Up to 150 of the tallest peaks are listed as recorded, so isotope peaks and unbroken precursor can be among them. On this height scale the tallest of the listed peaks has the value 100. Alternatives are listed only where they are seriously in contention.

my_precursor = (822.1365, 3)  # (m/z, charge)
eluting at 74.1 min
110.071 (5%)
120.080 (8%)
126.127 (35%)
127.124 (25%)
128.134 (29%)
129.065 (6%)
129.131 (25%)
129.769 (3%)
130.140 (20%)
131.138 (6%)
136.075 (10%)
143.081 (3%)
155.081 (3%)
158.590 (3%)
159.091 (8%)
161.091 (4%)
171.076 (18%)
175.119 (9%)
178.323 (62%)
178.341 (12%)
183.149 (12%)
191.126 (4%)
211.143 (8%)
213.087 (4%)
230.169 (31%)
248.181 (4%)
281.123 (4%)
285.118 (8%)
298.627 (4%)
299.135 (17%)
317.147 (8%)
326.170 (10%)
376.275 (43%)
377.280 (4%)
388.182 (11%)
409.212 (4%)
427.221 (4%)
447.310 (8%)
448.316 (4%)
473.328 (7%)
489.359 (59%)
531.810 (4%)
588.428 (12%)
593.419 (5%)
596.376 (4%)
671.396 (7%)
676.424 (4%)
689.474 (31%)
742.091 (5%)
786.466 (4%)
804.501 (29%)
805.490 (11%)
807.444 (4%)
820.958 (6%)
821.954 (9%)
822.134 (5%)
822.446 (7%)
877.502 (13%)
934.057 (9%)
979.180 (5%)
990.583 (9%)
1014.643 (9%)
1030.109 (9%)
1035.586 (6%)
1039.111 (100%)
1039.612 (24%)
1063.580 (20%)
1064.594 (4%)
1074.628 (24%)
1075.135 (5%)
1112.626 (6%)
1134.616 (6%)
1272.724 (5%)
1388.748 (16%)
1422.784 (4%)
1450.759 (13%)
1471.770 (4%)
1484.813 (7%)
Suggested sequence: STQAPLIIRPDSGNPLDTVLK(tmt)
Est. probability: 99%
Precursor error: -0.9 ppm
Cleavages seen: 12 of 20
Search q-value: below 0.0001
Organism: Homo sapiens
Observed mass: 2463.388 Da
Interpreted peaks:
ion	m/z
reporter ion	126.127
reporter ion	127.124
reporter ion	128.134
reporter ion	129.131
reporter ion	130.140
reporter ion	131.138
a_2	161.091
b_2-18	171.076
internal-PL-28	183.149
internal-PL	211.143
internal-PD	213.087
intact tag	230.169
b_3-18	299.135
b_3	317.147
internal-PLD	326.170
y_1	376.275
y_1 isotope	377.280
b_4	388.182
y_2	489.359
y_3	588.428
y_4	689.474
y_5	804.501
precursor^3	822.134
y_14^2	877.502
y_16^2	990.583
y_7	1014.643
y_17-18^2	1030.109
y_17^2	1039.111
y_17^2 isotope	1039.612
y_18^2	1074.628
y_18^2 isotope	1075.135
y_10	1272.724
b_14	1450.759
y_12	1484.813

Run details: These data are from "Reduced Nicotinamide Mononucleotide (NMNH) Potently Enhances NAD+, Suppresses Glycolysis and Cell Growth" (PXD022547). The sample originates from Homo sapiens. Experimental condition: material: cultured cells. The proteins underwent trypsin digestion. Spectra from Orbitrap Fusion Lumos, fragmentation method HCD.